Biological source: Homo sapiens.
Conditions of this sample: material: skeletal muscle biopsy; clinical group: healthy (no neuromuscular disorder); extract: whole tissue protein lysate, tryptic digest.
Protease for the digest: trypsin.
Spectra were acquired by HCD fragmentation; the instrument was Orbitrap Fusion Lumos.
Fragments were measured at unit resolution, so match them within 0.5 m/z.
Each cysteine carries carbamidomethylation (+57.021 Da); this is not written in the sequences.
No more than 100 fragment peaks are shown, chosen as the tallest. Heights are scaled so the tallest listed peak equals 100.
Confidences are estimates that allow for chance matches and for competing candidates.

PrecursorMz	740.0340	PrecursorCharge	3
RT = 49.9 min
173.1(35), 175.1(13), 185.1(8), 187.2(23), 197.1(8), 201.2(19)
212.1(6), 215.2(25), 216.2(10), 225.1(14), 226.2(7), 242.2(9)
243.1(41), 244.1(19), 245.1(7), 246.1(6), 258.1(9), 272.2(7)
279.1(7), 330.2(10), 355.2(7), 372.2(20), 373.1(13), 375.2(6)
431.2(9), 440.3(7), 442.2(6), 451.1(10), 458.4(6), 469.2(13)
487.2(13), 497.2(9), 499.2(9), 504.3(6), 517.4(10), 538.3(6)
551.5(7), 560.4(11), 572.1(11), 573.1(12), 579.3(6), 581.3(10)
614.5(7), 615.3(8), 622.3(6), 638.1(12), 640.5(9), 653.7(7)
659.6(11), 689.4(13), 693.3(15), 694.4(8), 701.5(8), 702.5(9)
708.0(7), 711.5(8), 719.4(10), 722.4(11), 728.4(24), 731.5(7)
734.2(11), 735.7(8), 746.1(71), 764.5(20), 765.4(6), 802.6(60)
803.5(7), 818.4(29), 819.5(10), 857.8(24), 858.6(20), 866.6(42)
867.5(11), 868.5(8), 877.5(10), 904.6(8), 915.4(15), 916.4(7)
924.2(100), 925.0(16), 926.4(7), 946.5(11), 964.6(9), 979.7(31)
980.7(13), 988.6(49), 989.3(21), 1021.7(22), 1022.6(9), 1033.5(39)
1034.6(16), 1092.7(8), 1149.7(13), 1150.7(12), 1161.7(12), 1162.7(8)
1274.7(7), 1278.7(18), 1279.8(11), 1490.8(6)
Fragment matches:
mz,ion
175.1,y1 +R
431.2,y3 +QQ
560.4,y4 +E
689.4,y5 +E
818.4,y6 +E
946.5,y7 +K
1033.5,y8 +S
517.4,y8(2+)
1161.7,y9 +K
581.3,y9(2+)
1274.7,y10 +L
638.1,y10(2+)
702.5,y11(2+) +E
1490.8,y12 +S
746.1,y12(2+)
802.6,y13(2+) +L
866.6,y14(2+) +Q
924.2,y15(2+) +D
988.6,y16(2+) +E
659.6,y16(3+)
243.1,b2 +(+27.99)-TL
372.2,b3 +E
487.2,b4 +D
615.3,b5 +Q
728.4,b6 +L
979.7,y16-H2O(2+)
225.1,b2-H2O
469.2,b4-H2O
926.4,b8-H2O
215.2,a2
734.2,p-H2O(3+)
819.5,y6+i
1034.6,y8+i
1162.7,y9+i
Peptide matches:
#1 (+27.99)-TLEDQLSELKSKEEEQQR: 0.65
#2 T(+27.99)LEDQLSELKSKEEEQQR: 0.15
Precursor neutral mass: 2217.080 Da